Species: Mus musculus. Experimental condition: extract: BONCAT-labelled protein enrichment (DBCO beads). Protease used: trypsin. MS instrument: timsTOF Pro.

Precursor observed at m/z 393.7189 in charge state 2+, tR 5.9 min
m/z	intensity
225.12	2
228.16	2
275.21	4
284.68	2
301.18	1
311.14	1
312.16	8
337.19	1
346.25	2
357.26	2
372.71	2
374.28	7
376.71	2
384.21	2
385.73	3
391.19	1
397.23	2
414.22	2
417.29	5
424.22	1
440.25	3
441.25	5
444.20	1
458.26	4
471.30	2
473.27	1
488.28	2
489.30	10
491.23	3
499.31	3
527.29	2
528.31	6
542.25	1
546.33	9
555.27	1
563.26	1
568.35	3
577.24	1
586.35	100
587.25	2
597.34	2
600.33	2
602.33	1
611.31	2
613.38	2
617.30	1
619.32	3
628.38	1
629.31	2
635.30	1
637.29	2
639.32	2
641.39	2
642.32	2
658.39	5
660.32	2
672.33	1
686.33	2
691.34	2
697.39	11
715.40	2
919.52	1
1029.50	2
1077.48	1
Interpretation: AEPDVKK (firm, 98%)
Elemental formula: C34H59N9O12
Theoretical neutral mass: 785.4283 Da
Precursor mass error: -6.4 ppm
Bond coverage: 5 of 6
Protein match: NADH dehydrogenase [ubiquinone] 1 alpha subcomplex subunit 5 (Ndufa5, Q9CPP6)
Location: 61-67
Species: Mus musculus
Order taken from the database: none
Fragment matches: 586.35 -> y5+ | 697.39 -> y6-H2O+ | 489.30 -> y4+ | 312.16 -> b6-NH3++ | 374.28 -> y3+ | 275.21 -> y2+ | 568.35 -> y5-H2O+ | 440.25 -> int. PDVK | 471.30 -> y4-H2O+ | 715.40 -> y6+ | 284.68 -> y5-H2O++